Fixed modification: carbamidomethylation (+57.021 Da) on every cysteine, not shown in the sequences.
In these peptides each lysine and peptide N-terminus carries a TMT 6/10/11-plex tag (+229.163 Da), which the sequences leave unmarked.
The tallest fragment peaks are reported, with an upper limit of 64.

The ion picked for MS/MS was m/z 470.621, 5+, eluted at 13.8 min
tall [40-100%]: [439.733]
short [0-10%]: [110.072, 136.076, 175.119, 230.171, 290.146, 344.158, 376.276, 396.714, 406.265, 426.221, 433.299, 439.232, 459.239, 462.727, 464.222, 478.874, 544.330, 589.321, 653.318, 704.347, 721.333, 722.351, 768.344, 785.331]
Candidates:
1) NDSGDHSDHMHYYQGK (prob. 90%)
Elemental formula: C94[13C]8H147N27[15N]2O33S
Calculated monoisotopic mass: 2348.0646 Da
Cleavages seen: 4 of 15
Source protein: RNA binding motif protein 6 (Rbm6, A0A8I6A326)
Residues: 742-757
Measured neutral mass: 2348.069 Da
Assigned peaks:
704.347: y9++
136.076: Imm-Y
110.072: Imm-H
433.299: y2+
376.276: y1+
544.330: y3-NH3+
230.171: tag ion
459.239: b2+

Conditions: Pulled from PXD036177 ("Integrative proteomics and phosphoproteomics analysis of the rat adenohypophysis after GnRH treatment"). Taxonomy: Rattus norvegicus. The digest was prepared with trypsin. Instrument: Q Exactive HF (fragmentation by HCD).